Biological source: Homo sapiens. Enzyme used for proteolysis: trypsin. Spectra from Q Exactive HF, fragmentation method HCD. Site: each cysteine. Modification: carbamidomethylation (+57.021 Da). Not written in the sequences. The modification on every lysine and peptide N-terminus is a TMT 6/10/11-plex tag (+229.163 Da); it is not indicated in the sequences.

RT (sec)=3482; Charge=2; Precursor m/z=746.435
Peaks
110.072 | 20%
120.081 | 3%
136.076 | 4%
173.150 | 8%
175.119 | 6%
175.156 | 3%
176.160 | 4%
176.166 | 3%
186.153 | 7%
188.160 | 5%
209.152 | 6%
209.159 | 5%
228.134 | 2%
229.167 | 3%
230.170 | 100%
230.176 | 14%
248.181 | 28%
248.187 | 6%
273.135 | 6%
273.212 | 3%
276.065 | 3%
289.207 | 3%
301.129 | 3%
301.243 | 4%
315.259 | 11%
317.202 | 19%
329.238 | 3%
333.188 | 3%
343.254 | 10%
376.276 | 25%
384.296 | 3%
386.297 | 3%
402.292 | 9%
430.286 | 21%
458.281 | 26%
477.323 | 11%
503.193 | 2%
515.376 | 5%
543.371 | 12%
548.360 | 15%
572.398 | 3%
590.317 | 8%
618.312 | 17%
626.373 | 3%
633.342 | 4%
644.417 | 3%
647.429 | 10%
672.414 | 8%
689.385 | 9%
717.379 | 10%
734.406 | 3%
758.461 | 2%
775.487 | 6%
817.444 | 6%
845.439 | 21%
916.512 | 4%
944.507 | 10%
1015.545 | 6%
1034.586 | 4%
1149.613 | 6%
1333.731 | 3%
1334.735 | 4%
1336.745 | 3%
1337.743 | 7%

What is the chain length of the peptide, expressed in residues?
It contains 9 residues.

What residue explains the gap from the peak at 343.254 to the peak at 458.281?
The gap equals 115.027 and corresponds to aspartate (D), which has a residue mass of 115.027.

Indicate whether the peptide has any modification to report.
The answer is no.

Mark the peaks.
[(376.276, "y_1"), (477.323, "y_2"), (548.360, "y_3"), (647.429, "y_4"), (775.487, "y_5"), (1034.586, "y_7"), (1149.613, "y_8"), (343.254, "b_1"), (458.281, "b_2"), (618.312, "b_3"), (717.379, "b_4"), (845.439, "b_5"), (944.507, "b_6"), (1015.545, "b_7"), (758.461, "y_5-NH3"), (315.259, "a_1"), (430.286, "a_2"), (590.317, "a_3"), (689.385, "a_4"), (817.444, "a_5"), (916.512, "a_6"), (503.193, "int(DCVQ)"), (230.170, "tag ion")]

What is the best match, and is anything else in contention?
IDCVQVATK
Posterior probability: 99%